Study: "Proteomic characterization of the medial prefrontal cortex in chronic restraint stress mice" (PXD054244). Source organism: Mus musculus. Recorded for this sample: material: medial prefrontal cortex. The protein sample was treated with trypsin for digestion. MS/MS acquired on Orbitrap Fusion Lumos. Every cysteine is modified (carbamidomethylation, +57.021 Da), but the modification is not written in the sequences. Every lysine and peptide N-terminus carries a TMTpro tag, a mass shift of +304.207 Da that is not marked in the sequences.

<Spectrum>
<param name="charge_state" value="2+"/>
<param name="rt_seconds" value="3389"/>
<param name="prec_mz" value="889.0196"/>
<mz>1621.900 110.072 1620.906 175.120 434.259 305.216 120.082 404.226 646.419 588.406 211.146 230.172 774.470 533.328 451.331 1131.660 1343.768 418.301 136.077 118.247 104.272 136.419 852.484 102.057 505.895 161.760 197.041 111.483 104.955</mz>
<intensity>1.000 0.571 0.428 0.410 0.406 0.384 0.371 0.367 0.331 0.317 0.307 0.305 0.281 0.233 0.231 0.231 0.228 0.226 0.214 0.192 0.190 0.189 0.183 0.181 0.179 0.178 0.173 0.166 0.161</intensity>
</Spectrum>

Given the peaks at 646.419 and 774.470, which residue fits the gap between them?
Gap: 128.051 | Match: glutamine (Q) | Residue mass: 128.059

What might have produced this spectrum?
  EVLQLPLFEAASR - 99%

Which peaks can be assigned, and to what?
- imm. E, 102.057
- imm. F, 120.082
- y_1, 175.120
- intact tag, 305.216
- y_4, 404.226
- b_1, 434.259
- b_2, 533.328
- b_3, 646.419
- b_4, 774.470
- y_12, 1343.768

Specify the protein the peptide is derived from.
Voltage-gated inwardly rectifying potassium channel KCNH3 (Kcnh3, Q9WVJ0), residues 587 to 599.